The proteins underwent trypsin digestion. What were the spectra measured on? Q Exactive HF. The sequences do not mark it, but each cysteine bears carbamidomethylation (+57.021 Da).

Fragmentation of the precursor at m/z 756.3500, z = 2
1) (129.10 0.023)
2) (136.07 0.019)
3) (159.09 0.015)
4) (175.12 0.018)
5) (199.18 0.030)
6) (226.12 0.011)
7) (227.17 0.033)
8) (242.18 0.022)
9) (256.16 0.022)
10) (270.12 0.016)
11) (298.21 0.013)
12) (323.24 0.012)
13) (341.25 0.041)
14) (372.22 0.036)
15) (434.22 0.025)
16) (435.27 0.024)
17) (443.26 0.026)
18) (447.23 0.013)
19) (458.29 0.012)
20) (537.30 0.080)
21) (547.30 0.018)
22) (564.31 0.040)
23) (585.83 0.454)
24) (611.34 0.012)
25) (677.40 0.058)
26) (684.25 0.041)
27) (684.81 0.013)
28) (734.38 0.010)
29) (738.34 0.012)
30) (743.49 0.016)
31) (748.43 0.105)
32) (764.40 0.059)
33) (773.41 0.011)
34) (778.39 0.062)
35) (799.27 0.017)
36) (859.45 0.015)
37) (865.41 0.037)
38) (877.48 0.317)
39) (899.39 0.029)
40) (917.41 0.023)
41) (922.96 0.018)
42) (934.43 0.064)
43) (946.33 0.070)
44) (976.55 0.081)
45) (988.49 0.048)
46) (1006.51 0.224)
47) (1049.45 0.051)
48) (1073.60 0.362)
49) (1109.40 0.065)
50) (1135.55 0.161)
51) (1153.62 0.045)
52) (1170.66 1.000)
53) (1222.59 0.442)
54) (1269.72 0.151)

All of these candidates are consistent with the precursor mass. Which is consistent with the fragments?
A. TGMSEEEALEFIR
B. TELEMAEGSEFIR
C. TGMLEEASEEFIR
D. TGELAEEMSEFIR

The answer is TGMSEEEALEFIR, option A. Matching b and y ions: 9 for A, 3 for B, 4 for C and 3 for D.

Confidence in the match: 0.99
Peak identities: 175.12: y1, 435.27: y3, 564.31: y4, 677.40: y5, 748.43: y6, 877.48: y7, 1006.51: y8, 1135.55: y9, 1222.59: y10